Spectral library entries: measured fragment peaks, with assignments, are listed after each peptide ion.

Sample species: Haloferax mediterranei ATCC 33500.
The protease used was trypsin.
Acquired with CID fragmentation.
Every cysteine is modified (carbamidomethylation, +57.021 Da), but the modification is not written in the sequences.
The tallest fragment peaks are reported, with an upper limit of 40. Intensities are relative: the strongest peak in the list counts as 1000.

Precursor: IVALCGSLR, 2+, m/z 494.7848
moz: 185.164; h: 1000; annotation: a2
moz: 776.408; h: 708; annotation: y7
moz: 86.096; h: 677; annotation: immonium L/I
moz: 213.158; h: 616; annotation: b2
moz: 284.193; h: 314; annotation: b3
moz: 72.080; h: 288; annotation: immonium V
moz: 592.288; h: 286; annotation: y5
moz: 432.256; h: 230; annotation: y4
moz: 705.368; h: 183; annotation: y6
moz: 296.644; h: 96; annotation: y5^2
moz: 438.128; h: 78
moz: 876.491; h: 76; annotation: y8+i
moz: 285.202; h: 72
moz: 602.318; h: 71
moz: 875.481; h: 69; annotation: y8
moz: 485.648; h: 65
moz: 485.380; h: 64
moz: 97.064; h: 62
moz: 706.380; h: 61
moz: 114.103; h: 58
moz: 360.195; h: 55
moz: 308.092; h: 55
moz: 447.971; h: 54
moz: 176.121; h: 53
moz: 388.707; h: 53; annotation: y7^2
moz: 96.044; h: 52
moz: 652.334; h: 49
moz: 402.183; h: 48; annotation: int. ALCG
moz: 289.094; h: 47
moz: 507.215; h: 46
moz: 217.128; h: 44
moz: 486.270; h: 43; annotation: parent-NH3^2
moz: 229.110; h: 42
moz: 281.221; h: 42
moz: 134.990; h: 42
moz: 214.165; h: 42
moz: 506.513; h: 42
moz: 781.361; h: 38
moz: 446.651; h: 38
moz: 277.152; h: 37
Confidence in the match: 99%